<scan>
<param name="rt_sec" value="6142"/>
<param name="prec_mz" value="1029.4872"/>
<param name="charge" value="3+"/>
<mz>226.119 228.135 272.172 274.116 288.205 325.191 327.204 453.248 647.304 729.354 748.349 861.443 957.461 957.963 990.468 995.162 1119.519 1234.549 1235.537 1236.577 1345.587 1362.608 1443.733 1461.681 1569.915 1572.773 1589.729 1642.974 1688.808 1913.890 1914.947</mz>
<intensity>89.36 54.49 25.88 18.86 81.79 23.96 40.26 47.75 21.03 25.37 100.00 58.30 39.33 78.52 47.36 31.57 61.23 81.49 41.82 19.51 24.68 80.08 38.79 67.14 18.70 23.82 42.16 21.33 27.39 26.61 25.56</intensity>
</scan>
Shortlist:
1. NLVSWESQTQPQVQVQDEEITEDDLR (confidence 0.99)
Modifications: none
Elemental formula: C130H204N36O51
Theoretical neutral mass: 3085.4476 Da
Mass error: -2.5 ppm
Matched intensity: 77%
Bond coverage: 15 of 25
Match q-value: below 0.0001
Protein: Syntaxin-7 (Stx7, O70439)
Location: 141-166
Order not shown by the fragments: N1-L2, S4-E6, S7-Q10, P11-Q12, E22-D24, L25-R26
Annotation: internal QP at 226.119, b2 at 228.135, y2 at 288.205, b3 at 327.204, internal QPQV at 453.248, y5 at 647.304, b6 at 729.354, y6 at 748.349, y7 at 861.443, y16++ at 957.461, y16++ iso1 at 957.963, y8 at 990.468, y9 at 1119.519, y10 at 1234.549, y11-NH3 at 1345.587, y11 at 1362.608, y12 at 1461.681, y13 at 1589.729, y14 at 1688.808

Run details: The sample originates from Mus musculus. Peptides were produced with trypsin as the protease. For these measurements the instrument was Orbitrap Exploris 480 and fragmentation was done by HCD.